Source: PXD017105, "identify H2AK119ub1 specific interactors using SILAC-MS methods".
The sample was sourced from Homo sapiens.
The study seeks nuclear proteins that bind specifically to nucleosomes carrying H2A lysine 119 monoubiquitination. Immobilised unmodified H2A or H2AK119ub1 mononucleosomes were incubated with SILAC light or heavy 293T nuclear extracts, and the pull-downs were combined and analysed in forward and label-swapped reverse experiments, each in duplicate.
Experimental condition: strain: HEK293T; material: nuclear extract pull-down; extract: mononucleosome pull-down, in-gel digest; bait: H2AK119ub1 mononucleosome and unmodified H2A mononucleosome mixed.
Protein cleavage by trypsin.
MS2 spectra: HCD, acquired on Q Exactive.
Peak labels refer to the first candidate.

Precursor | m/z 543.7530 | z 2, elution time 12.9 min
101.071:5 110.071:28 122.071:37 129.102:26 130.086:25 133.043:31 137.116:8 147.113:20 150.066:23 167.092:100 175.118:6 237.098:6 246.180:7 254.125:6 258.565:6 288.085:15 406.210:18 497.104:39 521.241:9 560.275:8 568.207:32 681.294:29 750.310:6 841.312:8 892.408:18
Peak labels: imm H = 110.071; y1-H2O = 129.102; y1-NH3 = 130.086; imm C(cam) = 133.043; y1 = 147.113; a1 = 167.092; y2 = 246.180; a2 = 254.125; y3 = 406.210; b5 = 568.207; b6 = 681.294; b7 = 841.312; y8 = 892.408
Leading candidate: [+57.0215]-HSDGNLC[+57.0215]VK
Match confidence: 50%
Lower-ranked matches: H[+57.0215]SDGNLC[+57.0215]VK, 40%
Localization is not certain.
From protein: Signal recognition particle 9 kDa protein (SRP9, P49458) | Residues: 33-41 | Species: Homo sapiens | Observed mass: 1085.491 Da